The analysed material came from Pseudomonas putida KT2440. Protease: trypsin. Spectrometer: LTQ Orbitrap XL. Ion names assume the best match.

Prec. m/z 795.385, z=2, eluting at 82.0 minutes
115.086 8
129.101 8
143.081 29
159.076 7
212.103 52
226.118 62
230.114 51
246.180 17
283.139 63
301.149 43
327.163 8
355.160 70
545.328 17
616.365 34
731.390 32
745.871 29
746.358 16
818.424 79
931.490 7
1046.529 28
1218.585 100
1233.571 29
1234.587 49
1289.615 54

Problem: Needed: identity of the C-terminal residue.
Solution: Lysine, i.e. K.

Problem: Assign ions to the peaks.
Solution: 1218.585 y12; 818.424 y8; 283.139 b4-H2O; 1289.615 y13; 212.103 b3-H2O; 230.114 b3; 301.149 b4; 616.365 y6; 731.390 y7; 143.081 b2; 1046.529 y10; 246.180 y2; 545.328 y5; 115.086 a2; 129.101 y1-H2O; 159.076 int AS

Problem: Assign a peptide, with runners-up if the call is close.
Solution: AASAAGDDLSN[Deamidated]AAVEVK
Conf.: 99%

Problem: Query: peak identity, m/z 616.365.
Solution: m/z 616.365 corresponds to y6, i.e. the last 6 residues (AAVEVK), charge 1+.

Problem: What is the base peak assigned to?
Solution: mz=1218.585; ion=y12; description=the last 12 residues (GDDLSNAAVEVK), charge 1+

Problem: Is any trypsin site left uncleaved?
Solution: Missed cleavages: none.

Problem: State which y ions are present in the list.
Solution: y2, y5, y6, y7, y8, y10, y12 and y13.